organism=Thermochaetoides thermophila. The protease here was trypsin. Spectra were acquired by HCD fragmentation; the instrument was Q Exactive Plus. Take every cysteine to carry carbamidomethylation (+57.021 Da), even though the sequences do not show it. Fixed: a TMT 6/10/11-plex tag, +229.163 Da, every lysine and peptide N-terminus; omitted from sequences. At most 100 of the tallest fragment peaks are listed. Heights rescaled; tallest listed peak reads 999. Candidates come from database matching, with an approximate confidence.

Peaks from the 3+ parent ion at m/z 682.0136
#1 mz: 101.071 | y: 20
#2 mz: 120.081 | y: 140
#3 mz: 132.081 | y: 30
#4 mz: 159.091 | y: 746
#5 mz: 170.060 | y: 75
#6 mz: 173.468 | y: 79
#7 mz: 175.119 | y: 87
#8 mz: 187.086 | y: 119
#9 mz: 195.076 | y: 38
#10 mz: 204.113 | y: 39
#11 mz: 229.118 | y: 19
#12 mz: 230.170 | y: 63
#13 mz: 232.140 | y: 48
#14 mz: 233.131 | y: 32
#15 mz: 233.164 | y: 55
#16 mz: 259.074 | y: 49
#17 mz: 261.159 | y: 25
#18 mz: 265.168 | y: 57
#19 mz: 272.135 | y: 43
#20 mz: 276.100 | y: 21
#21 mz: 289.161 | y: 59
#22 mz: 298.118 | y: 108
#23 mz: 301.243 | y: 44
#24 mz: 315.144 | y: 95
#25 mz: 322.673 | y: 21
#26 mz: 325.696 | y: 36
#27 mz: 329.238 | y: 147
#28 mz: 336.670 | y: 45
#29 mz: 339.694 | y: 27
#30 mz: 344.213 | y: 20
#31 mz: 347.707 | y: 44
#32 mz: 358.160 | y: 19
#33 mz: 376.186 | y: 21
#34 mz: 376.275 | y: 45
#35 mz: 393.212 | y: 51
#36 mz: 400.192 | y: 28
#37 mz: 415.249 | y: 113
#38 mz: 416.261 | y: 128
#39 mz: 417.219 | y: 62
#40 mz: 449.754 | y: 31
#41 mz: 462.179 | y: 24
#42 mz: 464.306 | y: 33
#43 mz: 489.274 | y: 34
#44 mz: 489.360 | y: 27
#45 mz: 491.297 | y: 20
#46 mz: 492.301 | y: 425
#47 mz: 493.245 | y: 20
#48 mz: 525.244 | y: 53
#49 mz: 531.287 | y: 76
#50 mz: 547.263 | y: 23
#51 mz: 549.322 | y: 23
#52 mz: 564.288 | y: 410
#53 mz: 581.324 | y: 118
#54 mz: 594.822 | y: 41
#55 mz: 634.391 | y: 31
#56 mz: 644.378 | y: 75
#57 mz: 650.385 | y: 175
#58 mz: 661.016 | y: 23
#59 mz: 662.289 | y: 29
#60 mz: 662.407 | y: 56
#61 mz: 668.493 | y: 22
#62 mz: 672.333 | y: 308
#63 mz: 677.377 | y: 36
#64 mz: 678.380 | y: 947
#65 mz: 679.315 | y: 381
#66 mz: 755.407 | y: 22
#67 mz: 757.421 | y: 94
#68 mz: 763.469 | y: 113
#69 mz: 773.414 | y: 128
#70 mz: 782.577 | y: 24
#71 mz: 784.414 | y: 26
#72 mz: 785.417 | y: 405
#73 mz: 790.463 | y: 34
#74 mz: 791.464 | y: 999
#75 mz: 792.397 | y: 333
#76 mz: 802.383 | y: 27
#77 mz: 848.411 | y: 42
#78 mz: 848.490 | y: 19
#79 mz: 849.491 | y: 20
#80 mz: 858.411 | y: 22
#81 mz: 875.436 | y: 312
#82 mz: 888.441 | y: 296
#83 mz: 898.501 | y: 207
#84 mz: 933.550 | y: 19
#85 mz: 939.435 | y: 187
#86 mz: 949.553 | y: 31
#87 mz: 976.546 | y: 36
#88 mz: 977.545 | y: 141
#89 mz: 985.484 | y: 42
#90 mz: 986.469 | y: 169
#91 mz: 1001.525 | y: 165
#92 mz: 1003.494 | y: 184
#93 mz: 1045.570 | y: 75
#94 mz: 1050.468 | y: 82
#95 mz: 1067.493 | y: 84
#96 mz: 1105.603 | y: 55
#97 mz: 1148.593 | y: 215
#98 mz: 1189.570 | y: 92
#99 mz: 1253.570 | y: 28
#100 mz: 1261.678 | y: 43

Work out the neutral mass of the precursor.
From (m/z − 1.00728) × 3 we get 2043.019 Da.

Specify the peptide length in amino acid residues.
Peptide length = 13 residues.

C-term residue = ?
Arginine, i.e. R.

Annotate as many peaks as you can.
175.12 → y1
289.16 → y2
417.22 → y3
564.29 → y4
679.32 → y5
792.40 → y6
939.44 → y7
1067.49 → y8
1253.57 → y9
329.24 → b1
492.30 → b2
678.38 → b3
791.46 → b4
977.55 → b5
1105.60 → b6
272.14 → y2-NH3
400.19 → y3-NH3
547.26 → y4-NH3
662.29 → y5-NH3
875.44 → y7-CH4SO
1003.49 → y8-CH4SO
1050.47 → y8-NH3
525.24 → y8-H2O++
1189.57 → y9-CH4SO
301.24 → a1
464.31 → a2
650.39 → a3
763.47 → a4
949.55 → a5
229.12 → int LD
276.10 → int QM[+15.9949]
315.14 → int WQ
376.19 → int LDF
462.18 → int WQM[+15.9949]
101.07 → Q immonium
120.08 → F immonium
159.09 → W immonium
230.17 → tag ion

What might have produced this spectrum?
VYWIWQM[+15.9949]LDFQNR
Confidence in the match: 0.99
Probable second peptide in the scan: NAPCIIFIDEIDAIGR, charge 3, m/z 682.70; its peaks: y2 232.14, b2 415.25, y4 416.26, y5 531.29, b4 672.33, y7 773.41, b5 785.42, y8 888.44, b6 898.50, y9 1001.53, b7 1045.57, y10 1148.59, y11 1261.68